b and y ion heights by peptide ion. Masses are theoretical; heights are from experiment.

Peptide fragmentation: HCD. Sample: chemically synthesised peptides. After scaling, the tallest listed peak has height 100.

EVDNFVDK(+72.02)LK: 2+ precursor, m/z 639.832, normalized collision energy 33
147.11 [21] y1;
229.12 [18] b2;
260.20 [23] y2;
344.15 [4] b3;
411.24 [1] y6^2+;
458.19 [2] b4;
460.31 [39] y3;
575.34 [100] y4;
605.26 [6] b5;
674.41 [85] y5;
821.48 [42] y6;
935.52 [23] y7;
1050.55 [68] y8;
1149.61 [1] y9

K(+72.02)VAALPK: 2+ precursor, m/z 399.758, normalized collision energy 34
147.11 [23] y1;
244.17 [100] y2;
299.70 [4] y6^2+;
300.19 [9] b2;
357.25 [9] y3;
371.23 [13] b3;
428.29 [3] y4;
442.27 [8] b4;
499.32 [25] y5;
598.39 [16] y6

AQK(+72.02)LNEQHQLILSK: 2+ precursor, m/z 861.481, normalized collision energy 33
147.11 [21] y1;
200.10 [24] b2;
234.14 [59] y2;
347.23 [41] y3;
400.22 [100] b3;
460.31 [15] y4;
513.30 [7] b4;
573.40 [8] y5;
575.29 [11] b9^2+;
631.83 [7] b10^2+;
701.46 [12] y6;
756.39 [8] b6;
761.93 [14] y12^2+;
838.51 [20] y7;
966.57 [7] y8;
1021.51 [14] b8;
1095.62 [15] y9;
1149.56 [23] b9;
1209.66 [49] y10;
1262.65 [27] b10;
1322.74 [33] y11;
1375.73 [29] b11;
1488.82 [6] b12;
1522.86 [17] y12

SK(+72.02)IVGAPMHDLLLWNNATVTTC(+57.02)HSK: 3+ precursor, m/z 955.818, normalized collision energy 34
147.11 [4] y1;
201.12 [3] b3^2+;
234.14 [3] y2;
288.16 [100] b2;
371.20 [11] y3;
401.24 [45] b3;
500.31 [5] b4;
554.78 [3] b10^2+;
557.33 [2] b5;
611.32 [2] b11^2+;
628.37 [4] b6;
993.52 [3] b9;
1108.55 [6] b10;
1183.57 [2] y21^2+;
1221.63 [13] b11;
1232.57 [2] y11;
1334.71 [15] b12;
1447.80 [16] b13;
1633.88 [3] b14

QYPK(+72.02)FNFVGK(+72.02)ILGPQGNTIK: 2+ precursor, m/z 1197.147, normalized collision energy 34
147.11 [11] y1;
260.20 [7] y2;
292.13 [10] b2;
361.24 [10] y3;
389.18 [12] b3;
475.29 [14] y4;
532.31 [28] y5;
660.37 [5] y6;
757.42 [62] y7;
814.44 [100] y8;
927.53 [60] y9;
1040.61 [22] y10;
1153.57 [3] b9;
1240.73 [6] y11;
1297.75 [45] y12;
1396.82 [13] y13;
1543.88 [6] y14;
1657.93 [7] y15;
1805.00 [8] y16